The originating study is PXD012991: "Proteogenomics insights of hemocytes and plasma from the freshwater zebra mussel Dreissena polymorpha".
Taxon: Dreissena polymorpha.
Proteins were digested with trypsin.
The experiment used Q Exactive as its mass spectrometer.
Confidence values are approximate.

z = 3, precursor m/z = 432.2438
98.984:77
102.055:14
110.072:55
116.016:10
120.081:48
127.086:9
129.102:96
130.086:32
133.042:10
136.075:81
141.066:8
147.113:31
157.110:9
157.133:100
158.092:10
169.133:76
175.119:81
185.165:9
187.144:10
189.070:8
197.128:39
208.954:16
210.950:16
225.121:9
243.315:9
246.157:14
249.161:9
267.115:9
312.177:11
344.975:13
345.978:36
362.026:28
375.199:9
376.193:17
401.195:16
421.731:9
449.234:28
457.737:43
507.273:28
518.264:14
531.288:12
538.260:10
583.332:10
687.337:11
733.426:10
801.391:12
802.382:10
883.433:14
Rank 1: AIPVINTHHHR
Match probability: 99%
Other contenders: none
Modified residues: none
Formula: C57H91N21O14
Theoretical neutral mass: 1293.7054 Da
Matched intensity: 33%
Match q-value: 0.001
Protein match: PH domain-containing protein (DPMN_066641, A0A9D3YVV5)
Protein positions: 148-158
Species: Dreissena polymorpha
Order not fixed by the main ion series: A1-P3, T7-H8
Fragment annotation:
* 110.072 = imm H
* 157.133 = a2
* 158.092 = y1-NH3
* 175.119 = y1
* 225.121 = y3++
* 312.177 = y2
* 401.195 = y6++
* 449.234 = y3
* 457.737 = y7++
* 507.273 = y8++
* 687.337 = y5
* 801.391 = y6